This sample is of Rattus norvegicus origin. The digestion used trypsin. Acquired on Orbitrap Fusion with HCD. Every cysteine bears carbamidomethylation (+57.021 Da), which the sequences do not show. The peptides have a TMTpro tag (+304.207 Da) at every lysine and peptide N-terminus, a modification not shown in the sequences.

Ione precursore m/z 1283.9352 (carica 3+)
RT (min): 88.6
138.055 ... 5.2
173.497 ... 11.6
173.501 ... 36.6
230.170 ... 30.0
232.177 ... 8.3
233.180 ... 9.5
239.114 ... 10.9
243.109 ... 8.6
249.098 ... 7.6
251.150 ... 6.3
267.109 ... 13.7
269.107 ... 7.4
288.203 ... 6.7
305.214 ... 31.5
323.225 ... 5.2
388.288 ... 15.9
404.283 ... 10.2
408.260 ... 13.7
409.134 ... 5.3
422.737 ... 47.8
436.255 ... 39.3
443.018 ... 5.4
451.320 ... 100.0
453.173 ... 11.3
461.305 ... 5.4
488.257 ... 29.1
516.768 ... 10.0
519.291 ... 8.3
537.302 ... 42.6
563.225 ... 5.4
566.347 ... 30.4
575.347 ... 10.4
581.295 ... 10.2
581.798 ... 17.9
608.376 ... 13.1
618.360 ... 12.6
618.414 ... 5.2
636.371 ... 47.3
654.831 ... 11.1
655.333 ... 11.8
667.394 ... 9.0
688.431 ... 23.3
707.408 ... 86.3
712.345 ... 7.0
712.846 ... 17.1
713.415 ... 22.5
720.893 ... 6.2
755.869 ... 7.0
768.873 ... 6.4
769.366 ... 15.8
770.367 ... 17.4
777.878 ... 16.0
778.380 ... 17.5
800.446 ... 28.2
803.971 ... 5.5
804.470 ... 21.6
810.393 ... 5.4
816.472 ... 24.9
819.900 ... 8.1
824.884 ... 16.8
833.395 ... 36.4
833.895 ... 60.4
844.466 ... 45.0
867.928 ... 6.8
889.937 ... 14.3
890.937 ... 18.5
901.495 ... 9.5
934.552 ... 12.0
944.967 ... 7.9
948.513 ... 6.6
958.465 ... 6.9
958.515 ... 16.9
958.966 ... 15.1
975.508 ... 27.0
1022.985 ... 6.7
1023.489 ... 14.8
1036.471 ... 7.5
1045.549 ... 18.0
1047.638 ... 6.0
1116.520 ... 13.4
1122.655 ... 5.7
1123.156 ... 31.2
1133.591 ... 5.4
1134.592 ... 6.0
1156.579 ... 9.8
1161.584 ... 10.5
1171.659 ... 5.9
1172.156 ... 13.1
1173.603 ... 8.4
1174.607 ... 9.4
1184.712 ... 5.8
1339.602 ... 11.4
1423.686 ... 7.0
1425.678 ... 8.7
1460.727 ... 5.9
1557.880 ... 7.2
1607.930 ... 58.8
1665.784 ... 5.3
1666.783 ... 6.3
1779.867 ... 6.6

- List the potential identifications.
  * MTVAHMWFDNQIHEADTTEDQSGTSFDK (near certain)

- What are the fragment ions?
  451.320 → y1
566.347 → y2
713.415 → y3
800.446 → y4
901.495 → y5
958.515 → y6
1045.549 → y7
1173.603 → y8
810.393 → y12++
1036.471 → y16++
436.255 → b1
537.302 → b2
636.371 → b3
707.408 → b4
844.466 → b5
422.737 → b5++
975.508 → b6
488.257 → b6++
1161.584 → b7
581.295 → b7++
654.831 → b8++
1423.686 → b9
712.345 → b9++
769.366 → b10++
1665.784 → b11
833.395 → b11++
889.937 → b12++
958.465 → b13++
1022.985 → b14++
1156.579 → y8-NH3
519.291 → b2-H2O
618.360 → b3-H2O
824.884 → b11-NH3++
408.260 → a1
608.376 → a3
816.472 → a5
1133.591 → a7
239.114 → internal HE-CO
243.109 → internal NQ
249.098 → internal HE-H2O
251.150 → internal IH
267.109 → internal HE
269.107 → internal HM
453.173 → internal HEAD
563.225 → internal WFDN
305.214 → tag ion
655.333 → b8++ M+1
833.895 → b11++ M+1
958.966 → b13++ M+1
1023.489 → b14++ M+1
1134.592 → a7 M+1
1174.607 → y8 M+1
1666.783 → b11 M+1

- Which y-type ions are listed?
  y1, y2, y3, y4, y5, y6, y7, y8, y12 and y16.

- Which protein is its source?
  Sodium/potassium-transporting ATPase subunit alpha-3 (Atp1a3, P06687), residues 376 to 403.